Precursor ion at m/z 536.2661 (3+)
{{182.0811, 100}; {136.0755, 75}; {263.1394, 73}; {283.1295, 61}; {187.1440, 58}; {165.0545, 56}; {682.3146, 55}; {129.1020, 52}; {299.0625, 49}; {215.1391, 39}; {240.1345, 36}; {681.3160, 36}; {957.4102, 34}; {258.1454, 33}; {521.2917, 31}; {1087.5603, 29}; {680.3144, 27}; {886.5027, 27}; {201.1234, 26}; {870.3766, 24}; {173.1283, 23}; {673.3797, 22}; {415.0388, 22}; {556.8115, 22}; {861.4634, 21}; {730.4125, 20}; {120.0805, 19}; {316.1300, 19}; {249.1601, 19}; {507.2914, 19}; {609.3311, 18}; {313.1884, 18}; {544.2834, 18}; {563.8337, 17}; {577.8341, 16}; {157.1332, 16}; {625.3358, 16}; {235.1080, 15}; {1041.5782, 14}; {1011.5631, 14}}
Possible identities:
* LEYNPEHVSRSIY	90%
Chemical formula: C72H107N19O23; Monoisotopic mass: 1605.7787 Da; Mass error: -1.4 ppm; Explained intensity: 23%; Bonds covered: 4 of 12; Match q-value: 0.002; From protein: Isoleucine--tRNA ligase, mitochondrial (IARS2, Q9NSE4); Cleavage: one end was not made by the enzyme
Fragment assignments: 136.08 -> Y immonium | 182.08 -> y1 | 215.14 -> a2 | 544.28 -> y9^2 | 625.34 -> y5 | 861.46 -> y7 | 1087.56 -> y9

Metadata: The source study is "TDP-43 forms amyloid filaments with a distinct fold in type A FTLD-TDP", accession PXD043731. Sample: Homo sapiens. Digestion of the proteins employed chymotrypsin. Fragmentation: HCD; instrument: Orbitrap Eclipse.